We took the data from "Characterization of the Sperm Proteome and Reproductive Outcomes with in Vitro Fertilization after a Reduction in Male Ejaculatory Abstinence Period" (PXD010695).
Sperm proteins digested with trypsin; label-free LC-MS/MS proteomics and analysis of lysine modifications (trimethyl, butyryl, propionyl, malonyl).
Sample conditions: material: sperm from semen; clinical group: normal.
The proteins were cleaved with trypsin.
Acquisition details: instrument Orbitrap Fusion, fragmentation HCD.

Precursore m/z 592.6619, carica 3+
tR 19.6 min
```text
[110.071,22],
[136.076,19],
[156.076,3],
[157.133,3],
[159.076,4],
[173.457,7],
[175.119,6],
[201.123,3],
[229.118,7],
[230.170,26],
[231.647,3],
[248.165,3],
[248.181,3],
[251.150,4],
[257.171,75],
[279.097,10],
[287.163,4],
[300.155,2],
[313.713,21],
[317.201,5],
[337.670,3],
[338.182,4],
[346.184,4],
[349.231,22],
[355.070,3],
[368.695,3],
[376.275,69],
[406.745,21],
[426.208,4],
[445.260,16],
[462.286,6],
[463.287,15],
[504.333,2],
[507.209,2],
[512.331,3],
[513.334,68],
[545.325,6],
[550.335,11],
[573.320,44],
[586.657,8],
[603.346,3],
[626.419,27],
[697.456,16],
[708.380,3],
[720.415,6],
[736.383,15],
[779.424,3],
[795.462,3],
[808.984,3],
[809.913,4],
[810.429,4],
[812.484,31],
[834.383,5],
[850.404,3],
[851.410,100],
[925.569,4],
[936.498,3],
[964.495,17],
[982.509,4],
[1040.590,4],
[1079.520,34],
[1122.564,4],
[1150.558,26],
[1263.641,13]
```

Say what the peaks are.
  110.071 imm. H
  136.076 imm. Y
  201.123 int. DL-CO
  229.118 int. DL
  230.170 cleaved tag
  251.150 int. LH
  257.171 y2++
  279.097 int. YD
  300.155 int. LN[Deamidated]A
  313.713 y3++
  317.201 b1
  349.231 y4++
  376.275 y1
  406.745 y5++
  445.260 b2
  463.287 y6++
  507.209 int. YDLN[Deamidated]
  513.334 y2
  545.325 a3
  573.320 b3
  586.657 p-H2O+++
  626.419 y3
  697.456 y4
  736.383 b4
  795.462 y5-NH3
  812.484 y5
  834.383 b5-NH3
  851.410 b5
  925.569 y6
  936.498 a6
  964.495 b6
  1040.590 y7
  1079.520 b7
  1122.564 a8
  1150.558 b8
  1263.641 b9

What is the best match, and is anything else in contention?
[TMT6plex]-SQQYDLN[Deamidated]ALHK[TMT6plex] - 0.99

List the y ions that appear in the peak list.
y1, y2, y3, y4, y5, y6 and y7.

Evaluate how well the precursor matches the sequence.
That is an error of +1.1 ppm, since the calculated m/z is 592.6613.